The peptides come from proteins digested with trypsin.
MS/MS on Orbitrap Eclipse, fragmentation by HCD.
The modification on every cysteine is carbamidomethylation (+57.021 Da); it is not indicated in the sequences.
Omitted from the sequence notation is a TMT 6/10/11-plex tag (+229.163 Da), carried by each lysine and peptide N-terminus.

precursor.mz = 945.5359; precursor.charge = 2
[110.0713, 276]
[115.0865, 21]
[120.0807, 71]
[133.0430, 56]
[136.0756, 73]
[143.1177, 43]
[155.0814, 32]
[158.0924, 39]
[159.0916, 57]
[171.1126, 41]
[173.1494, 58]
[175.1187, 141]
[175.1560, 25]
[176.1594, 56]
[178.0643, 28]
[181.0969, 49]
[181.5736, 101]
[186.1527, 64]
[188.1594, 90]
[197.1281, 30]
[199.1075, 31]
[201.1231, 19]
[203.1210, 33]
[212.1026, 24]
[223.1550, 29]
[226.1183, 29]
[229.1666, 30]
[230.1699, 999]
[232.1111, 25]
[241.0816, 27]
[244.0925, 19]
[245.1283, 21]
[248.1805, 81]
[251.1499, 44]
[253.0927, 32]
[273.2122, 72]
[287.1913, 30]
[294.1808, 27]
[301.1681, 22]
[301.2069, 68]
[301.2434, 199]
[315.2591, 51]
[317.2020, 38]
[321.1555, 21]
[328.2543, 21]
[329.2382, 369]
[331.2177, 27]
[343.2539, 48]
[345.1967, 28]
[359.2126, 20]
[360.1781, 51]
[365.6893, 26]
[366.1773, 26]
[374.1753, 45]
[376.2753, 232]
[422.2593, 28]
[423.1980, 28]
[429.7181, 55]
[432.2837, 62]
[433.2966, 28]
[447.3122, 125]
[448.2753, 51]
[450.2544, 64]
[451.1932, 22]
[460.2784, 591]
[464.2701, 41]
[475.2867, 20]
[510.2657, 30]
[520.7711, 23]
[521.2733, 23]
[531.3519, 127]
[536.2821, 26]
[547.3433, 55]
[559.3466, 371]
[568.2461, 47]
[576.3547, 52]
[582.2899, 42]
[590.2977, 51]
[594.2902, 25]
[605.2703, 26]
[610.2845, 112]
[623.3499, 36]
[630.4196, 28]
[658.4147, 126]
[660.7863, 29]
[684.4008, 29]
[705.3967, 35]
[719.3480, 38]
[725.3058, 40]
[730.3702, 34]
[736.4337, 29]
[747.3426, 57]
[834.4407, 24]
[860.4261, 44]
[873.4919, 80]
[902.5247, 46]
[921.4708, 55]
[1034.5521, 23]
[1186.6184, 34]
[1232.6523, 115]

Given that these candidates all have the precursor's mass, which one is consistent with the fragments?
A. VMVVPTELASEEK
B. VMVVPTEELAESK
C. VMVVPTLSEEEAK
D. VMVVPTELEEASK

Best fit: C

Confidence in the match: 0.99
What each peak is:
ion	m/z
y1 +K	376.28
y2 +A	447.31
y3 +E	576.35
y4 +E	705.40
y5 +E	834.44
y6 +S	921.47
y7 +L	1034.55
y9 +PT	1232.65
b1 +V	329.24
b2 +M	460.28
b3 +V	559.35
b4 +V	658.41
a1	301.24
a2	432.28
a3	531.35
a4	630.42
intact tag	230.17